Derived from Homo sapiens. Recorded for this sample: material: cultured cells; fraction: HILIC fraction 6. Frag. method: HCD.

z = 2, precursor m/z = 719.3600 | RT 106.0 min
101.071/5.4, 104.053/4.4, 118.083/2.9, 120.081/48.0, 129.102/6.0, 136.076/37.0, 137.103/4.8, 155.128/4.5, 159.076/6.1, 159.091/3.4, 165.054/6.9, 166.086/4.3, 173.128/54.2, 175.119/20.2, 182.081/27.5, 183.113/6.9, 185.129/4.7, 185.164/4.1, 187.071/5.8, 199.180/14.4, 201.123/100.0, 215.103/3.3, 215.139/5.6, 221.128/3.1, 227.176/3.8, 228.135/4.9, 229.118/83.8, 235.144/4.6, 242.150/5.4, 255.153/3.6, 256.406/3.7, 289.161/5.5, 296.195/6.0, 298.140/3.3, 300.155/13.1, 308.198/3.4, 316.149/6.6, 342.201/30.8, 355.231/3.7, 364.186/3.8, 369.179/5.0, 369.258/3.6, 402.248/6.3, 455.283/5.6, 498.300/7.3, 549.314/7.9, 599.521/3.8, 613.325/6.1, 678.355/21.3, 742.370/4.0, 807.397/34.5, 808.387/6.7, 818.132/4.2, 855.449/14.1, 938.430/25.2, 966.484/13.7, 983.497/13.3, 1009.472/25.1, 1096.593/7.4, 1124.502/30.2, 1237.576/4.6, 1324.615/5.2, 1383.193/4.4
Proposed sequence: LSLDAMEEFLNR, secure, 99%
Monoisotopic mass: 1436.6970 Da | Explained intensity: 64% | Cleavages seen: 11 of 11 | From protein: Periodic tryptophan protein 2 homolog (PWP2, Q15269) | Location: 649-660 | Measured neutral mass: 1436.705 Da | Residues the ladder does not order: none
Ions assigned:
- Imm-M, 104.05
- Imm-F, 120.08
- internal DA-CO, 159.08
- a2, 173.13
- y1, 175.12
- b2-H2O, 183.11
- internal DA, 187.07
- b2, 201.12
- internal LN, 228.14
- internal LD, 229.12
- y2, 289.16
- b3-H2O, 296.20
- internal SLD-H2O, 298.14
- internal LDA, 300.16
- internal SLD, 316.15
- y3, 402.25
- y4, 549.31
- y5, 678.36
- y6, 807.40
- y7, 938.43
- y8, 1009.47
- y9, 1124.50
- y10, 1237.58
- y11, 1324.62